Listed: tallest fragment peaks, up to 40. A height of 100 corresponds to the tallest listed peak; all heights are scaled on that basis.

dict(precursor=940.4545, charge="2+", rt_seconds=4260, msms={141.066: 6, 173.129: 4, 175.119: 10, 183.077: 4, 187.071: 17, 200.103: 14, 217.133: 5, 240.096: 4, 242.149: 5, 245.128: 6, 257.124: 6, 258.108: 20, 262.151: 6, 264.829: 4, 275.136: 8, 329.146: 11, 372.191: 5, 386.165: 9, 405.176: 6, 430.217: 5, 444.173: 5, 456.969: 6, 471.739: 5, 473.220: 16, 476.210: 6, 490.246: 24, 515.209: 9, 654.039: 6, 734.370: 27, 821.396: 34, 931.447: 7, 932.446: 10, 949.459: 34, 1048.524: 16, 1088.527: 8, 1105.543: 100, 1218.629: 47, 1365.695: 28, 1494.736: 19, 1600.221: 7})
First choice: ADAQEFLGVQSPFPMSR
Conf.: very strong, 99%
Elemental formula: C83H126N22O26S; Monoisotopic mass: 1878.8934 Da; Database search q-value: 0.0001; Source protein: Nonsense-mediated mRNA decay protein 5 (MMYC01_208318, A0A175VXH3); Protein positions: 1030-1046; Protein's organism: Madurella mycetomatis; Stretches of unproven order: A1-D2, P12-F13, P14-M15
Peak identities: y1 175.119; y2 262.151; y4 490.246; y6 734.370; y7 821.396; y8 949.459; y9 1048.524; y10 1105.543; y11 1218.629; y12 1365.695; y13 1494.736; b2 187.071; b3 258.108; b4 386.165; b5 515.209; b9 931.447; y4-NH3 473.220; y10-NH3 1088.527; b3-H2O 240.096; int AQ 200.103; int PF-CO 217.133; int PF 245.128; int AQE 329.146; int QEF 405.176; int DAQE 444.173; int AQEF 476.210

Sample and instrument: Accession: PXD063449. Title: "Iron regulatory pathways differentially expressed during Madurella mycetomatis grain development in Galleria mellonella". Organism of origin: Madurella mycetomatis. Digest: trypsin. Acquired on Q Exactive with HCD.